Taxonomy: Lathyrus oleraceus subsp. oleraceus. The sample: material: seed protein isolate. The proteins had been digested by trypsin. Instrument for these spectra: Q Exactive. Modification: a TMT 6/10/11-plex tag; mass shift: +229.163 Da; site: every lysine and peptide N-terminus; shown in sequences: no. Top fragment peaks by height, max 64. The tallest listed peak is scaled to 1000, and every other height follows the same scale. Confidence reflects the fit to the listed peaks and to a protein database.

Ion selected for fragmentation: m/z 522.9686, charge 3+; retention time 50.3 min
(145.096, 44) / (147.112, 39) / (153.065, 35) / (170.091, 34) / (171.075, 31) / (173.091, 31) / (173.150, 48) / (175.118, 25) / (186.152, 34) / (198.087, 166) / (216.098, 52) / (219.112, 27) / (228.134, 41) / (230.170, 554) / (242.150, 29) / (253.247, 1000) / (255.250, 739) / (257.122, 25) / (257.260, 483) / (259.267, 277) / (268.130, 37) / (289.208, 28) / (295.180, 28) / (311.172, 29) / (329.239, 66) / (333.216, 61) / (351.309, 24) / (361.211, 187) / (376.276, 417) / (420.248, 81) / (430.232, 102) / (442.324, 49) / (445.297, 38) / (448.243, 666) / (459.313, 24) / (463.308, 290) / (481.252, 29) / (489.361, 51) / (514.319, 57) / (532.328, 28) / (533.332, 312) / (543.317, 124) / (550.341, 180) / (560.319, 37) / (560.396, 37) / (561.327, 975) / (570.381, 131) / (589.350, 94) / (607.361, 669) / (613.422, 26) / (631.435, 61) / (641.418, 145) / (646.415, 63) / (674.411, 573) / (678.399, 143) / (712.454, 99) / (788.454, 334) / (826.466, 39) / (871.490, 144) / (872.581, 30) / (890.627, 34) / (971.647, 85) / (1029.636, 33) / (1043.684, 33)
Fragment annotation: 145.096: int(TA-CO), 173.091: int(TA), 198.087: int(NT-H2O), 216.098: int(NT), 228.134: int(LN), 230.170: intact tag, 295.180: y4-H2O++, 333.216: a1, 361.211: b1, 376.276: y1, 420.248: a2, 430.232: b2-H2O, 445.297: y2-H2O, 448.243: b2, 463.308: y2, 532.328: y3-H2O, 533.332: a3, 543.317: b3-H2O, 550.341: y3, 561.327: b3, 589.350: y4-H2O, 607.361: y4, 646.415: a4, 674.411: b4, 678.399: y5, 788.454: b5, 871.490: b6-H2O
Top candidate: MSILNTAGSSK
Assignment confidence: 99%
Elemental formula: C61[13C]8H121N15[15N]2O21S
Calculated mass: 1565.8853 Da
Precursor error: -0.8 ppm
Backbone bonds with an ion: 10 of 10
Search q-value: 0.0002
Source protein: Alpha-1,4 glucan phosphorylase (KIW84_011729, A0A9D5BFS4)
Neutral mass: 1565.884 Da
Residues whose order the peaks leave open: none